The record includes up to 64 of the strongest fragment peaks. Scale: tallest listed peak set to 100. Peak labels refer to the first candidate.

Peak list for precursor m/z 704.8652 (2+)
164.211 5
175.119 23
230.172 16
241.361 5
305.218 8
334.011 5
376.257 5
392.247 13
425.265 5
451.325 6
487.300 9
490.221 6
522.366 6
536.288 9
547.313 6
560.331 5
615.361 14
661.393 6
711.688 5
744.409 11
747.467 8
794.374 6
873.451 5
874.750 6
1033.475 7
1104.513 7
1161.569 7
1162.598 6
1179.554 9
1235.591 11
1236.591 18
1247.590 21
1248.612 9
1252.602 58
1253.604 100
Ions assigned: 175.119 = y1 +R; 487.300 = y5; 615.361 = y6 +Q; 744.409 = y7 +E; 873.451 = y8 +E; 1033.475 = y9 +C[Carbamidomethyl]; 376.257 = b1 +[TMTpro]-A; 536.288 = b2 +C[Carbamidomethyl]; 794.374 = b4 +EE; 1104.513 = b8-NH3; 305.218 = intact tag
Best match: [TMTpro]-AC[Carbamidomethyl]EEQGAALR, probability 99%
Molecular formula: C51[13C]7H98N16[15N]2O20S; Cleavages seen: 6 of 9; Source protein: Isoform 3 of Echinoderm microtubule-associated protein-like 2 (Eml2, Q7TNG5-3); Location: 95-104; Species: Mus musculus; Measured neutral mass: 1407.716 Da

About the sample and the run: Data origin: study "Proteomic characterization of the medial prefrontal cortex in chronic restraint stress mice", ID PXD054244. Origin (species): Mus musculus. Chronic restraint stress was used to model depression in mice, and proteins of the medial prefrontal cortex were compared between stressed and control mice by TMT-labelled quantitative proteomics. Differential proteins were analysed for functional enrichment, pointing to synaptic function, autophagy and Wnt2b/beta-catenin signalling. Sample details: material: medial prefrontal cortex. Proteins were cut into peptides with trypsin. The mass spectrometer used for acquisition was Orbitrap Fusion Lumos.